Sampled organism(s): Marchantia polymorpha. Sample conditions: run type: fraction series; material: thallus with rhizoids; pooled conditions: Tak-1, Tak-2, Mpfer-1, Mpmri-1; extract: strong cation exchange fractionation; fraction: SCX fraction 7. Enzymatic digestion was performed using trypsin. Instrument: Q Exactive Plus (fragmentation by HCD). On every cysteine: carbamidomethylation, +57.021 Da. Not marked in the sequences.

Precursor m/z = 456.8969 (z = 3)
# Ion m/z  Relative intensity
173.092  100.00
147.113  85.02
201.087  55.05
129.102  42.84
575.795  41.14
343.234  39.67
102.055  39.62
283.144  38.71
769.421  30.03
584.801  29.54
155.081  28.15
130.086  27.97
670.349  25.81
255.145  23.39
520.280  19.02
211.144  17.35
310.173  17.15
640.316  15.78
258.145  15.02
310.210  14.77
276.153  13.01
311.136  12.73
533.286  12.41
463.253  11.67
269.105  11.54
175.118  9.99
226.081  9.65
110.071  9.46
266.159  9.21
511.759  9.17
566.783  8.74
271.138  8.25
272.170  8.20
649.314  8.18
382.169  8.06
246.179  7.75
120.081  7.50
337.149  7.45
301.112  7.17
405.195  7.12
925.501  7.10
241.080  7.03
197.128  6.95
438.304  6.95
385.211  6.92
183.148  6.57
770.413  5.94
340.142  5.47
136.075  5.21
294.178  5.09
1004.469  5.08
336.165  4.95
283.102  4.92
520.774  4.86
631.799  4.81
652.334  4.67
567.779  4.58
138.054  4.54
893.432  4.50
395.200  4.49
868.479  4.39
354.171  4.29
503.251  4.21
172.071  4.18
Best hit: AEENGVVHKEEK (99%)
Modifications: none
Precursor neutral mass: 1367.669 Da
Stretches of unproven order: none
Annotation:
173.09: a2
147.11: y1
201.09: b2
129.10: y1-H2O
575.80: y10-H2O^2+
102.06: immonium E
769.42: y6
584.80: y10^2+
130.09: y1-NH3
670.35: y5
520.28: y9^2+
640.32: y11-H2O^2+
258.15: y2-H2O
276.15: y2
533.29: y4
463.25: y8^2+
110.07: immonium H
266.16: internal HK
511.76: y9-NH3^2+
271.14: internal NGV
649.31: y11^2+
301.11: internal ENG
405.20: y3
925.50: y8
385.21: y6^2+
283.10: internal ENG-H2O
652.33: y5-H2O
395.20: internal HKE
868.48: y7
172.07: internal NG